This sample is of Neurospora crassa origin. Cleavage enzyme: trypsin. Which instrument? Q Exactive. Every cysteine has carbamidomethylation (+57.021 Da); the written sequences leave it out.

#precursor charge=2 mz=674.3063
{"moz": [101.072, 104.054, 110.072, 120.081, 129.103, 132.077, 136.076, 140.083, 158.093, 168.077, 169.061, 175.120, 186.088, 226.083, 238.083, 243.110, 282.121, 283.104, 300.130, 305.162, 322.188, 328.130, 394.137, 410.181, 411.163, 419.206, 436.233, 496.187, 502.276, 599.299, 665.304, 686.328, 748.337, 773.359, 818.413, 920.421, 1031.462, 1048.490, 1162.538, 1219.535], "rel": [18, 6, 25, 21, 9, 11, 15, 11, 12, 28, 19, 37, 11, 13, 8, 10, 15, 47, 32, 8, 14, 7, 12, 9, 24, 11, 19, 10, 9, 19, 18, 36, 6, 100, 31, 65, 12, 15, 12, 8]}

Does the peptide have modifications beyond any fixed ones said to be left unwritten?
Modifications to report: none.

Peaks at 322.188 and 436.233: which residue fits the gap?
A gap of 114.045 fits asparagine (N), residue mass 114.043.

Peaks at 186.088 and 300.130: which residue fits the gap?
The observed gap, 114.042, agrees with the residue mass of asparagine (N), 114.043.

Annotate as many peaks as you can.
175.12: y(1)
322.19: y(2)
436.23: y(3)
599.30: y(4)
686.33: y(5)
773.36: y(6)
920.42: y(7)
1048.49: y(8)
1162.54: y(9)
1219.54: y(10)
186.09: b(2)
300.13: b(3)
305.16: y(2)-NH3
419.21: y(3)-NH3
1031.46: y(8)-NH3
168.08: b(2)-H2O
169.06: b(2)-NH3
282.12: b(3)-H2O
283.10: b(3)-NH3
410.18: b(4)-H2O
411.16: b(4)-NH3
101.07: a(1)
158.09: a(2)
665.30: prec-H2O++
243.11: int NQ
120.08: Imm-F
136.08: Imm-Y

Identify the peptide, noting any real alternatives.
QGNQFSSYNFR (very strong, 99%)

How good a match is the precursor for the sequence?
The calculated m/z is 674.3075, so the error is -1.7 ppm.

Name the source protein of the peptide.
Iron-sulfur cluster biosynthesis protein Isd11 (NCU02007, Q7SFM5), residues 24 to 34.